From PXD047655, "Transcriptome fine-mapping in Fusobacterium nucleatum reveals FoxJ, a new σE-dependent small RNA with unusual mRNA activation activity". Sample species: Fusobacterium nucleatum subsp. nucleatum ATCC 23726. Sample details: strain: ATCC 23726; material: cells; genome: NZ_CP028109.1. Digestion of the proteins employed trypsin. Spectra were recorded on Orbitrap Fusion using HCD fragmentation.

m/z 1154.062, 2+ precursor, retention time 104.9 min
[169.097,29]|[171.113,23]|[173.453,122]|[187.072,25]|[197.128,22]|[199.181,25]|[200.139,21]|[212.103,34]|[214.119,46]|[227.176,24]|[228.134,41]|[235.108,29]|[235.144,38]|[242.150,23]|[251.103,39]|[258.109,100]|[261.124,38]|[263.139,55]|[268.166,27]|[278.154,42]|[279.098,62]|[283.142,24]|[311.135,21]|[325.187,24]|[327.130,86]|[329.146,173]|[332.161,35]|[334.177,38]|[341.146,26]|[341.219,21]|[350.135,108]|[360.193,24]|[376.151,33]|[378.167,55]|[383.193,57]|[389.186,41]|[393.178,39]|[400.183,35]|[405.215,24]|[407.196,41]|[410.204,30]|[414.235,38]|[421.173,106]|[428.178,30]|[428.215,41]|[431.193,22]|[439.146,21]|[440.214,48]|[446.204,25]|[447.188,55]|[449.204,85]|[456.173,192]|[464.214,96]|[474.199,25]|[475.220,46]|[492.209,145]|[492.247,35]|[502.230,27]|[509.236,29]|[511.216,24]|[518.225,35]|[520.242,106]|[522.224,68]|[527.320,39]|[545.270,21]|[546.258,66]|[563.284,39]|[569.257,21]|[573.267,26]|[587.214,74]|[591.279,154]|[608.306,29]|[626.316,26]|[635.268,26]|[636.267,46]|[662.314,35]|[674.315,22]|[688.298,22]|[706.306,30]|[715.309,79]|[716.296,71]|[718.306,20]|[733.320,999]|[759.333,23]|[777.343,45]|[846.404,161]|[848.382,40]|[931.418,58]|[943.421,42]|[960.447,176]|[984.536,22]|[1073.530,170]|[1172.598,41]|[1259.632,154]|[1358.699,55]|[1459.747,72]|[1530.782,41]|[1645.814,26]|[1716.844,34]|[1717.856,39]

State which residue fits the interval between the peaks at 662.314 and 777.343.
The interval measures 115.029 and matches aspartate (D), residue mass 115.027.

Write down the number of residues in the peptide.
Number of residues: 22.

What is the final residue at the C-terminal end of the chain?
That is lysine (K).

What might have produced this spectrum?
1. AAADYVADATVSVINLPNDEMK	99%

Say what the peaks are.
733.320	y(6)
456.173	internal PNDE
960.447	y(8)
329.146	b(4)
1073.530	y(9)
846.404	y(7)
591.279	b(6)
1259.632	y(11)
492.209	b(5)
350.135	internal ADY
421.173	internal AADY
258.109	internal AAD
464.214	a(5)
327.130	internal PND
449.204	internal ADYV
715.309	y(6)-H2O
587.214	internal PNDEM
1459.747	y(13)
716.296	y(6)-NH3
522.224	y(4)
279.098	internal DY
931.418	b(10)-H2O
378.167	internal DYV
263.139	internal YV
1358.699	y(12)
440.214	internal LPND
636.267	y(5)
214.119	b(3)
777.343	b(8)
943.421	y(8)-NH3
278.154	y(2)
228.134	internal IN
1530.782	y(14)
1172.598	y(10)
407.196	y(3)
389.186	y(3)-H2O
848.382	b(9)
1717.856	y(16) isotope
563.284	a(6)
251.103	internal DY-CO
235.144	internal YV-CO
261.124	y(2)-NH3
334.177	internal YVA
414.235	internal SVIN
662.314	b(7)
212.103	internal PN
1716.844	y(16)
1645.814	y(15)
573.267	b(6)-H2O
474.199	b(5)-H2O
187.072	internal AD
325.187	internal NLP
759.333	b(8)-H2O
171.113	internal VA
311.135	b(4)-H2O
200.139	internal IN-CO
341.219	internal INL

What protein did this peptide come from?
Ribonuclease Y (rny, Q8RHT2), residues 189 to 210.